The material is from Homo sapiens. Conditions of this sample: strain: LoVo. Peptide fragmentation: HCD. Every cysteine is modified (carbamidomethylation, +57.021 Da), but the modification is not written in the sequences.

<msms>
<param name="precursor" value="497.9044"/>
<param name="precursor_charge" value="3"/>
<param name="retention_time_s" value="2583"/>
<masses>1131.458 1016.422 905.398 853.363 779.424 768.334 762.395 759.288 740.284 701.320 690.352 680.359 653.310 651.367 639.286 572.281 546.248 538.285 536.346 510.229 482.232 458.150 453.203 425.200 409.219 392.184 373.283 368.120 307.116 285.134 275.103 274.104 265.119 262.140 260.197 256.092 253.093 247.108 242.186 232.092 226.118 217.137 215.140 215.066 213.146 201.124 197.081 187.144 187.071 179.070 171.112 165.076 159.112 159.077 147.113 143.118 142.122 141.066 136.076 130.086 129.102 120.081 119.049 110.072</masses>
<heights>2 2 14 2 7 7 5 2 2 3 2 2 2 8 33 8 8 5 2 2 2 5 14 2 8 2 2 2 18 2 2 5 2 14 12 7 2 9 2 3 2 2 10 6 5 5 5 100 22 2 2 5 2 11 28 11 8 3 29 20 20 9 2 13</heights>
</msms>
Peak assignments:
187.144 → a2
639.286 → y11++
136.076 → immonium Y
147.113 → y1
187.071 → int. GE
129.102 → y1-H2O
130.086 → y1-NH3
262.140 → y2
453.203 → y7++
905.398 → y7
110.072 → immonium H
143.118 → int. IG-CO
159.077 → int. GE-CO
215.140 → b2
546.248 → y9++
768.334 → y6
256.092 → int. GES-H2O
538.285 → y4
274.104 → int. GES
253.093 → int. HD
368.120 → int. HDD
392.184 → int. DLY
171.112 → int. IG
653.310 → y5
425.200 → y3
Shortlist:
1. TIGESVHDDLYDK	99%
Mods: none; Calculated mass: 1490.6889 Da; Protein match: Pre-rRNA-processing protein TSR1 homolog (TSR1, Q2NL82); Position in protein: 449-461; Organism: Homo sapiens; Measured neutral mass: 1490.691 Da